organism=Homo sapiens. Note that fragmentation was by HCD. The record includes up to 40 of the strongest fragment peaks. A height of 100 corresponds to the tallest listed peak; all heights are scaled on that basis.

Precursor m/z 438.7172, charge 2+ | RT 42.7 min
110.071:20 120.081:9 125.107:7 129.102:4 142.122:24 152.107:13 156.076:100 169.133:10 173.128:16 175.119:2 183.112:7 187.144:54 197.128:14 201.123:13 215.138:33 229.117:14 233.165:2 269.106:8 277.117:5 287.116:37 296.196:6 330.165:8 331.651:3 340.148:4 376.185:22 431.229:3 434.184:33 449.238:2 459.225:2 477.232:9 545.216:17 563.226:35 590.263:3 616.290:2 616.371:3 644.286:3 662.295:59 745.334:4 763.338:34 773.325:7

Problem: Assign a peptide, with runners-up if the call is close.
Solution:
  LTVEFMH (99%)

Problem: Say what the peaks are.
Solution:
- y1, 156.076
- y2, 287.116
- y3, 434.184
- y4, 563.226
- y5, 662.295
- y5++, 331.651
- y6, 763.338
- b2, 215.138
- y2-H2O, 269.106
- y4-H2O, 545.216
- y5-H2O, 644.286
- y6-H2O, 745.334
- b2-H2O, 197.128
- b3-H2O, 296.196
- a2, 187.144
- int. TV-CO, 173.128
- int. TV-H2O, 183.112
- int. TV, 201.123
- int. VE, 229.117
- int. EF, 277.117
- int. TVE, 330.165
- int. VEF, 376.185
- int. TVEF, 477.232
- imm(H), 110.071
- imm(F), 120.081

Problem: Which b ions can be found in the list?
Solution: b2.

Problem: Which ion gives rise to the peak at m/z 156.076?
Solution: The peak at m/z 156.076 is y1: the last residue (H), charge 1+.